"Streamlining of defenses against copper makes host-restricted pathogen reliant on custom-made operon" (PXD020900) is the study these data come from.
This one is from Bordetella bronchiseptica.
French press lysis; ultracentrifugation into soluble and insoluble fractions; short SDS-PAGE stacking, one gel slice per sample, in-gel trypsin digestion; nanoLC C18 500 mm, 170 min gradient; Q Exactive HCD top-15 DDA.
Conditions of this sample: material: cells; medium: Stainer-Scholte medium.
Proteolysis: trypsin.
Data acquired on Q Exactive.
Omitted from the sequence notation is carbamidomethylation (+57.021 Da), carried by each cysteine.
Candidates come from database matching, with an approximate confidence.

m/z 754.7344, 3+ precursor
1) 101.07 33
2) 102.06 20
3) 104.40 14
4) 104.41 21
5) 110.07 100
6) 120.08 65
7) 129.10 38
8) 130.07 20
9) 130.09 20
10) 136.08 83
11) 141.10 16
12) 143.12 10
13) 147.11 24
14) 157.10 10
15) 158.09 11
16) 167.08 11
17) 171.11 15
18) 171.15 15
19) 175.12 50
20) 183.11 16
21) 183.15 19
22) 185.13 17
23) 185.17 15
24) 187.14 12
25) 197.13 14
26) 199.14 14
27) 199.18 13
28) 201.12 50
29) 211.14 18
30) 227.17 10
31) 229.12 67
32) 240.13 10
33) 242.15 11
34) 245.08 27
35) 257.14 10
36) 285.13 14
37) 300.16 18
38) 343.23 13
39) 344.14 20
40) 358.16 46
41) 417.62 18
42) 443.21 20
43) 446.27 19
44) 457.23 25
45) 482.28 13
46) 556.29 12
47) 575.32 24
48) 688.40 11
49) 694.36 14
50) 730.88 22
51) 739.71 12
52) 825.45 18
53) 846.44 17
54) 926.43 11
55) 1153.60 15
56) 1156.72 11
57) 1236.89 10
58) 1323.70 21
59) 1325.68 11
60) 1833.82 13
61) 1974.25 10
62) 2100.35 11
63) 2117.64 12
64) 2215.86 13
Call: IDEVVVFHGLEAQHIESIAR
Confidence: 99%
Other candidates: nothing close
Mods: none
Monoisotopic mass: 2261.1804 Da
Matched intensity: 56%
Backbone bonds with an ion: 12 of 19
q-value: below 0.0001
Protein: Chaperone protein ClpB (clpB, Q7WHB6)
Protein positions: 762-781
Peaks accounted for: {"110.07": "immonium H", "229.12": "b2", "120.08": "immonium F", "175.12": "y1", "201.12": "a2", "358.16": "b3", "101.07": "immonium Q", "245.08": "internal-DE", "457.23": "b4", "575.32": "y5", "730.88": "y13^2", "1323.70": "y12", "102.06": "immonium E", "344.14": "internal-DEV", "446.27": "y4", "300.16": "internal-GLE", "825.45": "y7", "185.13": "internal-IA", "1153.60": "y10", "171.15": "internal-VV-28", "171.11": "internal-GL", "199.14": "internal-VV", "285.13": "internal-FH", "556.29": "b5", "688.40": "y6", "158.09": "y1-17", "257.14": "internal-FH-28", "143.12": "internal-GL-28"}